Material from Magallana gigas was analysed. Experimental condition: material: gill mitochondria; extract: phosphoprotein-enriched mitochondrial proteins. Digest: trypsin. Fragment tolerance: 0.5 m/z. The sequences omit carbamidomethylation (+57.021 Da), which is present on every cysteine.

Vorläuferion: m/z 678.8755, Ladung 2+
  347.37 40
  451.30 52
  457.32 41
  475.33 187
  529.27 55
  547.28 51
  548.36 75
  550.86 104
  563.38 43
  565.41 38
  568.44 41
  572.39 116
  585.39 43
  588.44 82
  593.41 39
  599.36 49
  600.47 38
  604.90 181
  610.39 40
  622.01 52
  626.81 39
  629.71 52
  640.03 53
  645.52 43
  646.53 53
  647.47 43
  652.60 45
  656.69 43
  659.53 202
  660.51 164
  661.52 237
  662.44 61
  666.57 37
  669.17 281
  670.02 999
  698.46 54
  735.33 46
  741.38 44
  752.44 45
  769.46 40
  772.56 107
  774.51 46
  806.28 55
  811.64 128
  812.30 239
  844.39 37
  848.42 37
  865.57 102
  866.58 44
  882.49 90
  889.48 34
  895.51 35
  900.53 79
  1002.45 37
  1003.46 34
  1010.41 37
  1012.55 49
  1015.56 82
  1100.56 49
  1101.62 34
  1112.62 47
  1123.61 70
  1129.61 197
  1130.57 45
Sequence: NLNDQIAIQISK (confident, 99%)
PTMs: none | Theoretical neutral mass: 1355.7409 Da | Error: -3.3 ppm | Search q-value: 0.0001 | Precursor neutral mass: 1355.736 Da | Stretches of unproven order: N1-L2, S11-K12
Peak annotations: 347.37 [y3]; 475.33 [y4]; 585.39 [b5]; 588.44 [y5]; 659.53 [y6]; 670.02 [precursor-H2O++]; 698.46 [b6]; 741.38 [a7]; 752.44 [b7-NH3]; 769.46 [b7]; 772.56 [y7]; 865.57 [b8-NH3]; 866.58 [b8-NH3 isotope]; 882.49 [b8]; 900.53 [y8]; 1015.56 [y9]; 1112.62 [y10-NH3]; 1123.61 [b10]; 1129.61 [y10]; 1130.57 [y10 isotope]